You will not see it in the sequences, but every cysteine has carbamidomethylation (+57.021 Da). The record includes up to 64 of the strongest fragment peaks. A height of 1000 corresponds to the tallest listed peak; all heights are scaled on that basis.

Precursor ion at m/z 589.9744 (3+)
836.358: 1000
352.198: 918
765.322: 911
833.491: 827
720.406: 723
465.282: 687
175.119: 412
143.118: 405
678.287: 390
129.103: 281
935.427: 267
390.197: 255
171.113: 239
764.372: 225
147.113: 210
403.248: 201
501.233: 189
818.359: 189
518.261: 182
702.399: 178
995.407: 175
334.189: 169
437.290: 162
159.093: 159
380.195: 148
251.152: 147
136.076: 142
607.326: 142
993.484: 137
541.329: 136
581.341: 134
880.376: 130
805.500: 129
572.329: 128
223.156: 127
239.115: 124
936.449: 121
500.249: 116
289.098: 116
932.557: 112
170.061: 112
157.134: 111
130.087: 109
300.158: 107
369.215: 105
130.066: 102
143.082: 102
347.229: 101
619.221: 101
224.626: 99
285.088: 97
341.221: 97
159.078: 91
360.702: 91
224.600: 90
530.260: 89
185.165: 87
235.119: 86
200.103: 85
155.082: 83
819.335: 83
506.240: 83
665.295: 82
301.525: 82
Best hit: ITHLPTGIVASCQNEK, 0.99
Share of listed intensity explained: 69%; Bonds covered: 10 of 15; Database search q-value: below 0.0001; From protein: Peptide chain release factor 1 (prfA, A0ABY6ICG0); Residues: 248-263; Neutral mass: 1766.901 Da; Residues the ladder does not order: I1-H3, P5-G7, N14-E15
Peak annotations: y7 836.358, b3 352.198, y6 765.322, b8 833.491, b7 720.406, b4 465.282, internal GI-CO 143.118, y5 678.287, y1-H2O 129.103, y8 935.427, y3 390.197, internal GI 171.113, y1 147.113, y4-NH3 501.233, y4 518.261, b7-H2O 702.399, b3-H2O 334.189, a4 437.290, internal HL 251.152, internal HL-CO 223.156, internal TH 239.115, y4-H2O 500.249, internal CQ 289.098, b9 932.557, y1-NH3 130.087, internal LPTG 369.215, y2-NH3 2+ 130.066, internal GIVA 341.221, internal TG 159.078, b7 2+ 360.702, y7-NH3 819.335

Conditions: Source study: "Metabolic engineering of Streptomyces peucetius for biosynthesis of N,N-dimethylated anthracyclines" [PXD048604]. Organism(s): Streptomyces peucetius subsp. caesius. Digestion enzyme: trypsin. Acquisition details: instrument Q Exactive HF, fragmentation HCD.